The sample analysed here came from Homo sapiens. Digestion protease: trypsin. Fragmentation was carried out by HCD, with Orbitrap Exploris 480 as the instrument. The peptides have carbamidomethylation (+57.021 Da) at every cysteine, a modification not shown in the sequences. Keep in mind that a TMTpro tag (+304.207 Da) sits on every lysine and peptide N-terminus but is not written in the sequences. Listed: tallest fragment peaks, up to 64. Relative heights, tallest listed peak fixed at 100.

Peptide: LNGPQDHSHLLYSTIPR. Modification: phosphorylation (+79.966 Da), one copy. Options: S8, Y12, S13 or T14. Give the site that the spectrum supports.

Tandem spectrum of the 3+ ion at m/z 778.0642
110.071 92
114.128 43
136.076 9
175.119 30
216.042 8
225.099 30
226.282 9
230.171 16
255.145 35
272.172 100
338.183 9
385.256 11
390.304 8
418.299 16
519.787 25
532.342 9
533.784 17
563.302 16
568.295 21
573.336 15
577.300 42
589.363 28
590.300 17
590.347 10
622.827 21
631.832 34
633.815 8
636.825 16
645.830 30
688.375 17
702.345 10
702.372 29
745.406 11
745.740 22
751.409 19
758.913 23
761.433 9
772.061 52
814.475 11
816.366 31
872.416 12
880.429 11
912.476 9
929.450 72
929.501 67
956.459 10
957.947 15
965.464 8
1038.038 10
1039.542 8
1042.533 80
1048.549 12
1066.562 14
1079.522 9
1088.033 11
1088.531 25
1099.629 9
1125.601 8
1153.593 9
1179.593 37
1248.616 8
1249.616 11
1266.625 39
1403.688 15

The observation of y5 at 573.336 and b12++ at 880.429 is consistent with Y12 and inconsistent with S13. The ion evidence from y5 at 573.336 and b12++ at 880.429 matches a modified Y12 and not a modification on T14. The evidence from b8++ at 577.300, y7 at 929.450 and y8 at 1042.533 fits Y12 and not S8. Site assignment: Y12 (LNGPQDHSHLLY(+79.97)STIPR).

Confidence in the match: secure
Ions assigned: {"175.119": "y1", "272.172": "y2", "385.256": "y3", "573.336": "y5", "816.366": "y6", "929.450": "y7", "1042.533": "y8", "1179.593": "y9", "590.300": "y9++", "1266.625": "y10", "633.815": "y10++", "1403.688": "y11", "702.345": "y11++", "872.416": "y14++", "957.947": "y16++", "418.299": "b1", "532.342": "b2", "589.363": "b3", "814.475": "b5", "929.501": "b6", "1066.562": "b7", "533.784": "b7++", "1153.593": "b8", "577.300": "b8++", "645.830": "b9++", "702.372": "b10++", "758.913": "b11++", "880.429": "b12++", "255.145": "y2-NH3", "1248.616": "y10-H2O", "912.476": "b6-NH3", "1048.549": "b7-H2O", "568.295": "b8-H2O++", "636.825": "b9-H2O++", "965.464": "b14-H2O++", "390.304": "a1", "1125.601": "a8", "745.406": "prec-H3PO4+++", "772.061": "prec-H2O+++", "225.099": "int HS", "338.183": "int SHL", "110.071": "Imm-H", "136.076": "Imm-Y", "216.042": "Imm-Y(ph)", "745.740": "prec-H3PO4+++ 13C", "1249.616": "y10-H2O 13C"}